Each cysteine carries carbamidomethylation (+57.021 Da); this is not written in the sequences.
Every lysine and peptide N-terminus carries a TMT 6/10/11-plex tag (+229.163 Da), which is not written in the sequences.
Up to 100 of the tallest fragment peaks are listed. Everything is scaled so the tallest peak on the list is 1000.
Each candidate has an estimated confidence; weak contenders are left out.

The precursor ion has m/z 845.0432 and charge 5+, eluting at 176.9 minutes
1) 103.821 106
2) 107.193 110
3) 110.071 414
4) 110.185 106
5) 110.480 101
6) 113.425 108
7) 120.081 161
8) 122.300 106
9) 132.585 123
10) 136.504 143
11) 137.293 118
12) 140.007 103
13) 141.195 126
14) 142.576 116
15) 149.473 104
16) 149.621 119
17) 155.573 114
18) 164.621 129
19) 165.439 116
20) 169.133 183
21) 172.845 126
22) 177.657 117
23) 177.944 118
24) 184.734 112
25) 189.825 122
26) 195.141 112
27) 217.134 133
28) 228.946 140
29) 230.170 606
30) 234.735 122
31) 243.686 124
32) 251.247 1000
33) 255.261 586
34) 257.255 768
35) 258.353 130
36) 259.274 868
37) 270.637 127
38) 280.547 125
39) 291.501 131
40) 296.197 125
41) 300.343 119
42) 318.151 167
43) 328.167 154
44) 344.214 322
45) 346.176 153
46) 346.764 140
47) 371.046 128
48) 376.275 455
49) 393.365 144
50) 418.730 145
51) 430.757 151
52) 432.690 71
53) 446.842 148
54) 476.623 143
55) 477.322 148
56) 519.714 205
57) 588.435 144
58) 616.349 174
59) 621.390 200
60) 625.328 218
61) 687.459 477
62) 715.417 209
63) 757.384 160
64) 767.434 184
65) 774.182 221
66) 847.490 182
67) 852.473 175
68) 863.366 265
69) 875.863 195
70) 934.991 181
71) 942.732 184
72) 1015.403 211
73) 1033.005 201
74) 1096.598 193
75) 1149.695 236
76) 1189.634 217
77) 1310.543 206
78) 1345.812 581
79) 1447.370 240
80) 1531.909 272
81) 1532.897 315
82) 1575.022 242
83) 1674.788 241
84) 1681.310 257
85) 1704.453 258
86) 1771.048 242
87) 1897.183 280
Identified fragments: y_1 = 376.275 | y_2 = 477.322 | y_4 = 687.459 | y_5 = 847.490 | b_4 = 616.349 | b_5 = 715.417 | b_6 = 852.473 | H immonium = 110.071 | F immonium = 120.081 | intact tag = 230.170
Best hit: VTADVHGVISYVPVPFTPPNVDGCQHSGLTCPLTK 60%
Observed mass: 4220.180 Da

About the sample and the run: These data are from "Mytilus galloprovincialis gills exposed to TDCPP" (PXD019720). The sample comes from Mytilus galloprovincialis. Sample details: run type: fraction series; material: gills; mixed conditions: control, solvent control (acetone) and TDCPP 10 µg/L at 7 and 28 days; extract: high pH reversed-phase peptide fraction; fraction: fraction 7. Proteolysis: trypsin. Instrument for these spectra: LTQ Orbitrap Elite.